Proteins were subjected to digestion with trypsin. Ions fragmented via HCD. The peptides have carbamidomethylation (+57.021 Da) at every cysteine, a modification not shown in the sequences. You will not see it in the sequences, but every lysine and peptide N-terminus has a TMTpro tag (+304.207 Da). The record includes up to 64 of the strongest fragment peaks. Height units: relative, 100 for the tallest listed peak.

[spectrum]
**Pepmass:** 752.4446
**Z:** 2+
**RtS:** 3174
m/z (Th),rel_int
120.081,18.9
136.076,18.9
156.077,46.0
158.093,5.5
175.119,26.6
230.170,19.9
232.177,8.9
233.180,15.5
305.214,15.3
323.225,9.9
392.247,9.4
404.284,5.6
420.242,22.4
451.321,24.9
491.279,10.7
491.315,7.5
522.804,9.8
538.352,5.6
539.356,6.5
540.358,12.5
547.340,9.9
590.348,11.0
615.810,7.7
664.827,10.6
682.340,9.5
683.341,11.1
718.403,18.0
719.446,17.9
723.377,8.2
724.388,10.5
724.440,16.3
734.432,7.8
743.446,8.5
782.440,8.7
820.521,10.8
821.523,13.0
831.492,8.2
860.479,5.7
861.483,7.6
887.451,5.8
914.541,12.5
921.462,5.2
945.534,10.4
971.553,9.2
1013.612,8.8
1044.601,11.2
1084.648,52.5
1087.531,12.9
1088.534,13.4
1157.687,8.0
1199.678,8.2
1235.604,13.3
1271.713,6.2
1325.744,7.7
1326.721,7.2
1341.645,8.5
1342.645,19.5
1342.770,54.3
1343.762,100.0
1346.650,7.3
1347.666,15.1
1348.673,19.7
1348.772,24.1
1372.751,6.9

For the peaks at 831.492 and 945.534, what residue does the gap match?
The peaks are 114.042 apart, matching asparagine (N) with residue mass 114.043.

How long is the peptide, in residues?
It contains 11 residues.

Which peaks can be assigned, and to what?
ion	m/z
y(10)	1084.648
y(1)	175.119
b(1)	420.242
b(4)	718.403
intact tag	305.214
y(8)	914.541
b(7)	1044.601
b(3)	590.348
b(2)	491.279
b(6)	945.534
a(1)	392.247
y(9)	1013.612
p-H2O(2+)	743.446
b(5)	831.492
b(8)	1157.687
y(1)-NH3	158.093

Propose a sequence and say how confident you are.
DAVQLNVIATR (0.99)

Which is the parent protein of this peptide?
Fatty acyl-CoA reductase 1 (Far1, Q922J9), residues 123 to 133.

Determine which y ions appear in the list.
y1, y8, y9 and y10.

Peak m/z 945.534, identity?
The m/z 945.534 peak is b(6), meaning the first 6 residues (DAVQLN), charge 1+.

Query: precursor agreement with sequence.
The calculated value is m/z 752.4443, and the resulting error is +0.3 ppm.